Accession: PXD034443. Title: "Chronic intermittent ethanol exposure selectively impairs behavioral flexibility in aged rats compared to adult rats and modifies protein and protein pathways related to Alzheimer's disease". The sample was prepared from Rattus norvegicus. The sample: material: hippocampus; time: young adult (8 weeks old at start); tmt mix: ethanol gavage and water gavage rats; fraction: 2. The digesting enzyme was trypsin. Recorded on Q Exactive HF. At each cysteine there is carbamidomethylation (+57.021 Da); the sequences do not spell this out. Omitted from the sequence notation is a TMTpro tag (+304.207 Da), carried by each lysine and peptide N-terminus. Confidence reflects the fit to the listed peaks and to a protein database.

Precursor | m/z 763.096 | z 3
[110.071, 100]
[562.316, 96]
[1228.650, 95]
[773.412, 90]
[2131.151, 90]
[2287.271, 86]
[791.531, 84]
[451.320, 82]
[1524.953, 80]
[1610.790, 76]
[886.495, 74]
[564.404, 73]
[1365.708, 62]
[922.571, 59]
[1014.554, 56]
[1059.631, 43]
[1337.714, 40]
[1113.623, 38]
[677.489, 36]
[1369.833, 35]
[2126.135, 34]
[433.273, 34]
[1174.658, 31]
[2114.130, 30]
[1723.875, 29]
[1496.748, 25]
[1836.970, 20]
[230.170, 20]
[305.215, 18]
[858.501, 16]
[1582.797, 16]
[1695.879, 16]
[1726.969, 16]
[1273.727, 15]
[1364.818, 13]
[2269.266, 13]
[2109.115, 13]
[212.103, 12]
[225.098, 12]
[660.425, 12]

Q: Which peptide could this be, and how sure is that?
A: QEPNLQVDHMNLLK
P(correct): 99%
Also possible: nothing close

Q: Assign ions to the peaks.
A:
mz,ion
110.071,immonium H
212.103,PN internal
305.215,intact tag
433.273,b1
451.320,y1
562.316,b2
564.404,y2
677.489,y3
773.412,b4
791.531,y4
858.501,a5
886.495,b5
922.571,y5
1014.554,b6
1059.631,y6
1113.623,b7
1174.658,y7
1228.650,b8
1273.727,y8
1337.714,a9
1365.708,b9
1496.748,b10
1582.797,a11
1610.790,b11
1695.879,a12
1723.875,b12
1836.970,b13
2287.271,precursor